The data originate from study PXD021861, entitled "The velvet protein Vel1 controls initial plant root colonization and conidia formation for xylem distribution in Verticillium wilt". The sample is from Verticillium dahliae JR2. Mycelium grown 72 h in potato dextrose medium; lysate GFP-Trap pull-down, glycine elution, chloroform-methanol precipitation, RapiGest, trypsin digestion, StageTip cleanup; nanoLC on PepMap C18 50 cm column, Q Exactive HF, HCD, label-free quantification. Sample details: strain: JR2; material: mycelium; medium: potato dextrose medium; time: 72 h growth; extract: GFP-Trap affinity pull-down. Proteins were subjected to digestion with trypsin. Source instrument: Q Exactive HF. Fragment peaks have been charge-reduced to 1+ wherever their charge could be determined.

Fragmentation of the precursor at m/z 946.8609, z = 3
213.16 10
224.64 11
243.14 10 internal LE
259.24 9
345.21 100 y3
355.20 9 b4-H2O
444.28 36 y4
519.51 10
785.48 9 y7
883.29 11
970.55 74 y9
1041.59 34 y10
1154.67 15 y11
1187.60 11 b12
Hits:
#1 ATTVSGDIVTLEVIEGVLAGQVIEVPTK [highly likely]
Precursor mass error: -1.0 ppm | Bond coverage: 7 of 27 | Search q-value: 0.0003 | Protein: Transcription elongation factor SPT5 (BJF96_g1225, A0A2J8CEF4) | Location: 497-524 | Taxon: Verticillium dahliae